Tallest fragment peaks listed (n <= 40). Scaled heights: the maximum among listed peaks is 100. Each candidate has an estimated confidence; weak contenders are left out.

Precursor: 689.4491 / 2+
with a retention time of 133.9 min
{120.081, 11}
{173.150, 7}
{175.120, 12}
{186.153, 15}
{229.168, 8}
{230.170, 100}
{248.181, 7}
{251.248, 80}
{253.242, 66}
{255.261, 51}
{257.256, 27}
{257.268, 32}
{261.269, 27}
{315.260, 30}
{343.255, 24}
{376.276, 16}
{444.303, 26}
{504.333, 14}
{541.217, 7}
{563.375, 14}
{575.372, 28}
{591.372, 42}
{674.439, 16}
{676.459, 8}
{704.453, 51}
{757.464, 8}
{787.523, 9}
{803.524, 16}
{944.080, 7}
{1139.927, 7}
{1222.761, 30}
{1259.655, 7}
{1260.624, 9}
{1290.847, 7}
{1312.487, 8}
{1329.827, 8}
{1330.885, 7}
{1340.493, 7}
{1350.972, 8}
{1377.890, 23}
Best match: [TMT6plex]-LTFLVAQK[TMT6plex] 0.99
Modifications: a TMT 6/10/11-plex tag on the N-terminus and a TMT 6/10/11-plex tag on K8
Molecular formula: C60[13C]8H114N12[15N]2O15
Monoisotopic mass: 1376.8797 Da
Mass error: +2.8 ppm
Explained intensity: 49%
Backbone bonds with an ion: 7 of 7
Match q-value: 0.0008
Protein: acetyl-CoA carboxylase (A0A3Q2C9J6)
Species: Cyprinodon variegatus
Observed mass: 1376.884 Da
Marked peaks:
| m/z | ion |
|---|---|
| 376.276 | y1 |
| 504.333 | y2 |
| 575.372 | y3 |
| 674.439 | y4 |
| 787.523 | y5 |
| 343.255 | b1 |
| 444.303 | b2 |
| 591.372 | b3 |
| 704.453 | b4 |
| 803.524 | b5 |
| 315.260 | a1 |
| 563.375 | a3 |
| 676.459 | a4 |
| 1377.890 | prec |
| 120.081 | immonium F |
| 230.170 | intact tag |

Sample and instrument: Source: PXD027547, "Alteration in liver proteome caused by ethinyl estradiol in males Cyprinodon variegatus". Organism(s): Cyprinodon variegatus. Recorded for this sample: run type: fraction series; material: liver; sex: male; TMT mix: 5 ethinyl estradiol 100 ng/L pools and 5 solvent control (DMSO) pools; time: 7 days exposure. Digestion of the proteins employed trypsin. The instrument was LTQ Orbitrap Elite.